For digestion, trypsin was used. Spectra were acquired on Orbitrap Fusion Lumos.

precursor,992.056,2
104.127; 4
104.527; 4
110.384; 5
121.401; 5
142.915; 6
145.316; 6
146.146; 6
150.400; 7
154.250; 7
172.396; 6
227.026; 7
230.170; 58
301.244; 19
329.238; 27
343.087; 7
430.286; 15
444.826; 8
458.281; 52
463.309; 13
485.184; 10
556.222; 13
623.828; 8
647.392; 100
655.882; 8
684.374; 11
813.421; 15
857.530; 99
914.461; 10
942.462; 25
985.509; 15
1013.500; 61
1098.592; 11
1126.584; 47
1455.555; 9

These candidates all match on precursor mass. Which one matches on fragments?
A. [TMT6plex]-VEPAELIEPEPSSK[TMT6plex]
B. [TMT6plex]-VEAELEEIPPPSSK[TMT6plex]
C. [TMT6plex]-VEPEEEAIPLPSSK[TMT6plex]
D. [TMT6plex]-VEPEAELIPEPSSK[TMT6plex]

C
Totals of matched b and y ions: 4 for A, 4 for B, 10 for C and 5 for D.

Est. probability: 99%
Assignments: 230.170: intact tag, 301.244: a(1), 329.238: b(1), 430.286: a(2), 458.281: b(2), 463.309: y(2), 485.184: EPEE internal, 556.222: PEEEA internal, 647.392: y(4), 684.374: b(4), 813.421: b(5), 857.530: y(6), 914.461: a(6), 942.462: b(6), 985.509: a(7), 1013.500: b(7), 1098.592: a(8), 1126.584: b(8)